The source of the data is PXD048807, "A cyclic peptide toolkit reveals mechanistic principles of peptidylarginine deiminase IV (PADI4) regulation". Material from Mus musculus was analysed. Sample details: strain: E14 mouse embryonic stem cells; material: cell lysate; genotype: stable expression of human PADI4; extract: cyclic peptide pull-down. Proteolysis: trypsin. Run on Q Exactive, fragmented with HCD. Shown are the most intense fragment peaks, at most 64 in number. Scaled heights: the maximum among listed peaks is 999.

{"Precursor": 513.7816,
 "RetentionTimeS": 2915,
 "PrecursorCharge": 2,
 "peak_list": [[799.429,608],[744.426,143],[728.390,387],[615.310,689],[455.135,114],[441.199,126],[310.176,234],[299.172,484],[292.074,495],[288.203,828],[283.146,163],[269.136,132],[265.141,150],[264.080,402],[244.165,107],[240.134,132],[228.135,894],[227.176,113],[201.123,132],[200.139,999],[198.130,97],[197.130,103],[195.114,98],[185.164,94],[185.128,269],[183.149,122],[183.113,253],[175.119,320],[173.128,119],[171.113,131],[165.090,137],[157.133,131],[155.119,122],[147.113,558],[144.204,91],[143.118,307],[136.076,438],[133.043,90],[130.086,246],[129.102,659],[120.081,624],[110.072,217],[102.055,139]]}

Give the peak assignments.
y1	175.119
y2	288.203
y5	615.310
y6	728.390
y7	799.429
b2	228.135
b3	299.172
a2	200.139
internal LA-CO	157.133
internal LA	185.128
internal LPDD	441.199

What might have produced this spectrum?
#1 NLALPDDIR (very high)

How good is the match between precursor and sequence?
-1.9 ppm, based on a calculated m/z of 513.7826.

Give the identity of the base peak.
The identity of the m/z 200.139 peak is a2: the first 2 residues (NL), charge 1+, minus CO.